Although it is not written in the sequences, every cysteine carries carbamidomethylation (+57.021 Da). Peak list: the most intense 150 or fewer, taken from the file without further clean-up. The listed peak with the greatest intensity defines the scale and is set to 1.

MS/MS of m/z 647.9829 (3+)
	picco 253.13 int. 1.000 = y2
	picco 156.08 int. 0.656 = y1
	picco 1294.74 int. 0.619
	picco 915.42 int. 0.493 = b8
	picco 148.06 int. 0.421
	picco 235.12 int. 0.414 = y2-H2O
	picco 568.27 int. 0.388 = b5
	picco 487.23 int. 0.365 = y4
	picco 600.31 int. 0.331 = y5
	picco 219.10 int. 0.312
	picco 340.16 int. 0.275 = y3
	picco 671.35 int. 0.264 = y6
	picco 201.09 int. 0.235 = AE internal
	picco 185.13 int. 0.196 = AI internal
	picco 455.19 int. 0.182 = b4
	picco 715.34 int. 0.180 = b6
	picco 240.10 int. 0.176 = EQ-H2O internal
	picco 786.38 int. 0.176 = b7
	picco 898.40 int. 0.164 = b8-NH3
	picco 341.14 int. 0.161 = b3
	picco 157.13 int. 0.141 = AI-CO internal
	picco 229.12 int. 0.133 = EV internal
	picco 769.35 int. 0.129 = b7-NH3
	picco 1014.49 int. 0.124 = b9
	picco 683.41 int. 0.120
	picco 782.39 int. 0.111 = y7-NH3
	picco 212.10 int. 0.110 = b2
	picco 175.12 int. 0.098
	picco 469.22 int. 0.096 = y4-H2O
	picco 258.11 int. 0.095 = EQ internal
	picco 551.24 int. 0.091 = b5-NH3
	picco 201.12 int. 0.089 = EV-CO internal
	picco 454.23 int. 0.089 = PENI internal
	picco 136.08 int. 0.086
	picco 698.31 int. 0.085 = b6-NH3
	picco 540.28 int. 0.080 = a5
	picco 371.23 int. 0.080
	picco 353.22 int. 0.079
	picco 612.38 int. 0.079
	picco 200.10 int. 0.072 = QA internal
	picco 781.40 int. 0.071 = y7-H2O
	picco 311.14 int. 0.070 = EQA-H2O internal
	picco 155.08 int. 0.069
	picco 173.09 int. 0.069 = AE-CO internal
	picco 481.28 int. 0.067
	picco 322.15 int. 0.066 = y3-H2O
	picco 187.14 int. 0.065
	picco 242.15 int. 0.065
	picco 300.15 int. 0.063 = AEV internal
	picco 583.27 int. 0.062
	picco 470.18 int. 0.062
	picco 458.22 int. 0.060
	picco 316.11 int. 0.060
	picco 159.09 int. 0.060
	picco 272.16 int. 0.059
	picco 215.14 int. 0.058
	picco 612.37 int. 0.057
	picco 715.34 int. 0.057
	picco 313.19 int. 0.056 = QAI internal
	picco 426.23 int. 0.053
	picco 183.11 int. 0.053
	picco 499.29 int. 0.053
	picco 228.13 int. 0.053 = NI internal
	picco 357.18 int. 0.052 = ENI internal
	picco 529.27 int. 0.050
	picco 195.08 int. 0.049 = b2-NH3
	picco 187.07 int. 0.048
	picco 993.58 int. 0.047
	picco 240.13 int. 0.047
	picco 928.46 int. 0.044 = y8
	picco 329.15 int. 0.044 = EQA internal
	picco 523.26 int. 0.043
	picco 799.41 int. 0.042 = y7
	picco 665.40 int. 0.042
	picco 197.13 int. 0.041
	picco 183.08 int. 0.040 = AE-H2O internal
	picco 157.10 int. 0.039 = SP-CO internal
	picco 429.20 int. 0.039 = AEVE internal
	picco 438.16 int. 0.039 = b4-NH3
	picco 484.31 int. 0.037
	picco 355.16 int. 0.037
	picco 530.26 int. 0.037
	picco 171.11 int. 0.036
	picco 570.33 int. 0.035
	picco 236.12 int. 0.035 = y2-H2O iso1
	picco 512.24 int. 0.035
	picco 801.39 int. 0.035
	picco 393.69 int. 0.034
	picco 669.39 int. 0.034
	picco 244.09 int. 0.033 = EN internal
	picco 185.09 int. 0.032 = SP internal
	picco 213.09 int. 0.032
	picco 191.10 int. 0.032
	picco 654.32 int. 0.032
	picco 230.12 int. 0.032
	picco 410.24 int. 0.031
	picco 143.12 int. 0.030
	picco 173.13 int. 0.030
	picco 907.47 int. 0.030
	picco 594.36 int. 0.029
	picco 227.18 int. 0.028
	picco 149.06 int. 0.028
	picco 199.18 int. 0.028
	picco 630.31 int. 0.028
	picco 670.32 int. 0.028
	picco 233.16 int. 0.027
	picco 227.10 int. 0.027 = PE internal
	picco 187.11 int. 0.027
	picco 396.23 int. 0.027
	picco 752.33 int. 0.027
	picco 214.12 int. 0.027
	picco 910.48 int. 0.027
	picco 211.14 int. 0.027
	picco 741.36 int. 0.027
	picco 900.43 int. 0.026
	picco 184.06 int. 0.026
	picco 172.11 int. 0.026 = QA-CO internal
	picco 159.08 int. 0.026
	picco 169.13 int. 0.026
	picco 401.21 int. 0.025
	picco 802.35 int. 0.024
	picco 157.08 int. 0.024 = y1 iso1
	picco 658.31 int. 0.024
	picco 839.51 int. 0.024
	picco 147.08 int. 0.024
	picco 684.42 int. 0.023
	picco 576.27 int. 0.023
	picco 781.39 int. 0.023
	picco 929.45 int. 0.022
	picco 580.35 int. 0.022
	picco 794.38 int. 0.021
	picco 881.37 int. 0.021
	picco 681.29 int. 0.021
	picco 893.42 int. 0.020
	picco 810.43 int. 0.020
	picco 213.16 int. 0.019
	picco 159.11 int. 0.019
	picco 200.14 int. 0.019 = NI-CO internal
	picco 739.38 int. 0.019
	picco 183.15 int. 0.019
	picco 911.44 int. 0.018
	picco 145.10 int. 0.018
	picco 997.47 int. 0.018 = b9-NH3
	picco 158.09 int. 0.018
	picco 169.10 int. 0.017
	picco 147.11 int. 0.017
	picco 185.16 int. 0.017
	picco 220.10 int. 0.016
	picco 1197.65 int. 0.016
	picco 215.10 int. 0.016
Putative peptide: NPENIFAEVEQAIFSPH
Assignment confidence: 99%
Could also be: none in contention
Modified residues: none
Elemental formula: C88H128N22O28
Monoisotopic mass: 1940.9268 Da
Precursor mass error: +0.0 ppm
Intensity explained: 63%
Bonds covered: 15 of 16
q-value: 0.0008
Protein's organism: Streptomyces rimosus
Measured neutral mass: 1940.927 Da

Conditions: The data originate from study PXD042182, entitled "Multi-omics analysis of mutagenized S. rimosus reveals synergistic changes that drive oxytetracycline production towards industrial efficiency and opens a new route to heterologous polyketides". The sample comes from Streptomyces rimosus subsp. rimosus. Sample details: material: cells. The digestion used trypsin. The data come from Q Exactive HF. Fragment peaks have been charge-reduced to 1+ wherever their charge could be determined.